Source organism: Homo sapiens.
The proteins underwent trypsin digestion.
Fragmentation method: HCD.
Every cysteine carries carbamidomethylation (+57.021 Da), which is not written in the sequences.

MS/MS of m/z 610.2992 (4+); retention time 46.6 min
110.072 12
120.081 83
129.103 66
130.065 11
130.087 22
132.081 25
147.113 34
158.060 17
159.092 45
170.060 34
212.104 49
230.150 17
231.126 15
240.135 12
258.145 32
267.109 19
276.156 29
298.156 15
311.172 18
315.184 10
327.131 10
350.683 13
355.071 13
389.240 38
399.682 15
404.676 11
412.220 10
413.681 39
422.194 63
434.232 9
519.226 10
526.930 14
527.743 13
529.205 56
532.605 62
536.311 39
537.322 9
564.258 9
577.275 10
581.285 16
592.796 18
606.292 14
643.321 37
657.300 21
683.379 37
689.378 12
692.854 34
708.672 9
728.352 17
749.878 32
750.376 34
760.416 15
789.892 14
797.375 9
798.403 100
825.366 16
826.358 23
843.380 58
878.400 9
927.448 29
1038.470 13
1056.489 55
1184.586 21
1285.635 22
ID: WKHEFDPNVTKEEDFFLEK (very strong)
Chemical formula: C114H160N26O34 | Monoisotopic mass: 2437.1590 Da | Mass error: +3.6 ppm | Cleavages seen: 16 of 18 | Order not shown by the fragments: W1-K2, H3-E4
Peak assignments:
110.072 12 imm H
120.081 83 imm F
129.103 66 y1-H2O
130.065 11 ?
130.087 22 y1-NH3
132.081 25 ?
147.113 34 y1
158.060 17 ?
159.092 45 imm W
170.060 34 ?
212.104 49 internal-PN
230.150 17 internal-TK
231.126 15 ?
240.135 12 ?
258.145 32 y2-H2O
267.109 19 internal-HE
276.156 29 y2
298.156 15 b2-NH3
311.172 18 internal-PNV
315.184 10 b2
327.131 10 internal-DPN
350.683 13 ?
355.071 13 ?
389.240 38 y3
399.682 15 ?
404.676 11 ?
412.220 10 internal-PNVT
413.681 39 b6-NH3^2+
422.194 63 b6^2+
434.232 9 b3-H2O
519.226 10 b8-NH3^2+
526.930 14 ?
527.743 13 b8^2+
529.205 56 internal-HEFD
532.605 62 y13^3+
536.311 39 y4
537.322 9 ?
564.258 9 b4-NH3
577.275 10 b9^2+
581.285 16 b4
592.796 18 y9^2+
606.292 14 ?
643.321 37 y10^2+
657.300 21 ?
683.379 37 y5
689.378 12 ?
692.854 34 y11^2+
708.672 9 y17^3+
728.352 17 b5
749.878 32 y12^2+
750.376 34 y12^2+ 13C
760.416 15 ?
789.892 14 y13-NH3^2+
797.375 9 ?
798.403 100 y6
825.366 16 b6-H2O
826.358 23 b6-NH3
843.380 58 b6
878.400 9 b14^2+
927.448 29 y7
1038.470 13 ?
1056.489 55 y8
1184.586 21 y9
1285.635 22 y10